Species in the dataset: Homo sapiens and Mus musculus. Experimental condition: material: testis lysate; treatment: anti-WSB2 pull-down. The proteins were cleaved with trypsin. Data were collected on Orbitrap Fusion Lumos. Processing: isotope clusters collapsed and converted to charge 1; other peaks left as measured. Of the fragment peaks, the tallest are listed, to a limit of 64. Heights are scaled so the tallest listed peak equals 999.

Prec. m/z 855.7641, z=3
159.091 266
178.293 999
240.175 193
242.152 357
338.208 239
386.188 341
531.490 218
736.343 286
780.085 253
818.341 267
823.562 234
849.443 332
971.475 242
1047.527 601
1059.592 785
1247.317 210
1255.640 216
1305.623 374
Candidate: WQALSTLLEAFGNSPTIMNGSATR, probability 0.60 / other, probability 0.40
Observed mass: 2564.270 Da
Peak annotations:
159.091 266 immonium W
178.293 999 ?
240.175 193 ?
242.152 357 ?
338.208 239 ?
386.188 341 b3
531.490 218 ?
736.343 286 y7
780.085 253 ?
818.341 267 ?
823.562 234 ?
849.443 332 ?
971.475 242 ?
1047.527 601 y10
1059.592 785 ?
1247.317 210 ?
1255.640 216 ?
1305.623 374 y13